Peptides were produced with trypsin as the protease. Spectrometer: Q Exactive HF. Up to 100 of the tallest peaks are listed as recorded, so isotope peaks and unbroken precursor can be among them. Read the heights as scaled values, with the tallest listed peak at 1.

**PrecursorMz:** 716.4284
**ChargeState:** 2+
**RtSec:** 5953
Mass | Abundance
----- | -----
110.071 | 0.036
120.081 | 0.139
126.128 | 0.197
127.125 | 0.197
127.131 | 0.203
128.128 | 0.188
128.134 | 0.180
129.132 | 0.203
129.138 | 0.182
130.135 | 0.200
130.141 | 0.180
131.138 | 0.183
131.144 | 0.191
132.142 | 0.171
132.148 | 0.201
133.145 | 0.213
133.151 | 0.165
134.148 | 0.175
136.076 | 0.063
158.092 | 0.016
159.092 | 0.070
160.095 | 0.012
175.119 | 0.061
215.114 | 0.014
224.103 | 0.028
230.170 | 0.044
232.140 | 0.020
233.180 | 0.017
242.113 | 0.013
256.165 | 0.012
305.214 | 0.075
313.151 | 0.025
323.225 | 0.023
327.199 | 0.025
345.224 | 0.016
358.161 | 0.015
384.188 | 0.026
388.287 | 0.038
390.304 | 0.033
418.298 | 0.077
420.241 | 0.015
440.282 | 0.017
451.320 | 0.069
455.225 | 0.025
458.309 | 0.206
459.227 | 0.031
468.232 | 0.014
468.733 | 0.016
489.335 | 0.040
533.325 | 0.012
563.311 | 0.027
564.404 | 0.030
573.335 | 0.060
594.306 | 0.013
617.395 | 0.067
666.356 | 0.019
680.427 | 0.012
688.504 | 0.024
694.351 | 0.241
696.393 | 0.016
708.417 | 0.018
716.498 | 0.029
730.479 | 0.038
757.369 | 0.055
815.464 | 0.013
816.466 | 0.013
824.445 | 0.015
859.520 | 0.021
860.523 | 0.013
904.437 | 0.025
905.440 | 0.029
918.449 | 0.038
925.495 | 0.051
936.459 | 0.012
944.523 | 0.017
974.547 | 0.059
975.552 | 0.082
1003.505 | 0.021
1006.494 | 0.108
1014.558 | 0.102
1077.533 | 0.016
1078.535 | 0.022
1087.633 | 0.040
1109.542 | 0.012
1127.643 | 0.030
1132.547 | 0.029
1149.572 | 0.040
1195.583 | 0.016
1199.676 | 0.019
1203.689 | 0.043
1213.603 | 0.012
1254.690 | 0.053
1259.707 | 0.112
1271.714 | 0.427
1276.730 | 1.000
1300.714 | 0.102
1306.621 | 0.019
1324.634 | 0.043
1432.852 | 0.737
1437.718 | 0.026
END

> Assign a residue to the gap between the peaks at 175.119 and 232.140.
The observed gap, 57.021, agrees with the residue mass of glycine (G), 57.021.

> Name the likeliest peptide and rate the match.
(+304.21)-LAQLEDLIGR - confident

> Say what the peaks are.
126.13 reporter ion | 127.13 reporter ion | 127.13 reporter ion | 128.13 reporter ion | 128.13 reporter ion | 129.13 reporter ion | 129.14 reporter ion | 130.14 reporter ion | 130.14 reporter ion | 131.14 reporter ion | 131.14 reporter ion | 132.14 reporter ion | 132.15 reporter ion | 133.15 reporter ion | 133.15 reporter ion | 134.15 reporter ion | 158.09 y1-NH3 | 175.12 y1 | 215.11 y2-NH3 | 232.14 y2 | 305.21 intact tag | 345.22 y3 | 390.30 a1 | 418.30 b1 | 458.31 y4 | 489.34 b2 | 573.34 y5 | 617.40 b3 | 730.48 b4 | 815.46 y7 | 816.47 y7 isotope | 859.52 b5 | 860.52 b5 isotope | 974.55 b6 | 1014.56 y9 | 1087.63 b7

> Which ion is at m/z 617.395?
The peak at m/z 617.395 is the ion b3, which here means the first 3 residues (LAQ), charge 1+.